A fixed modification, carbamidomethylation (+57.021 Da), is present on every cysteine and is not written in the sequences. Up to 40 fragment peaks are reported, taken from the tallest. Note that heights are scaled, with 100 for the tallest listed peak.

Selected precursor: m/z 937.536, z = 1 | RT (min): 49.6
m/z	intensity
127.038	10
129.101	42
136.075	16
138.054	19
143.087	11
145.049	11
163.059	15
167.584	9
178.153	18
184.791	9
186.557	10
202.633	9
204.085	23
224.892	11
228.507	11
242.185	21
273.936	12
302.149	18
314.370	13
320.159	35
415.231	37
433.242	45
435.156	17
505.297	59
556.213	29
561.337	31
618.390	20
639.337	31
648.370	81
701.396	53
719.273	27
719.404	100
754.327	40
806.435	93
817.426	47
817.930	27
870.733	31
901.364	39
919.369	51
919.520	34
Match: FATIKSASL
Conf.: high, 99%
Other candidates: none found
Modified residues: none
Matched intensity: 48%
Bond coverage: 6 of 8
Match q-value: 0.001
Annotation: 719.404 -> b7 | 806.435 -> b8 | 648.370 -> b6 | 505.297 -> y5 | 701.396 -> b7-H2O | 433.242 -> b4 | 415.231 -> b4-H2O | 320.159 -> b3 | 919.520 -> precursor-H2O | 561.337 -> b5 | 242.185 -> internal-IK

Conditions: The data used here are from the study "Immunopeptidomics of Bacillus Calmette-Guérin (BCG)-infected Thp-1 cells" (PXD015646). No protease digestion was performed before the peptides were measured. The peptides were measured on Orbitrap Fusion Lumos.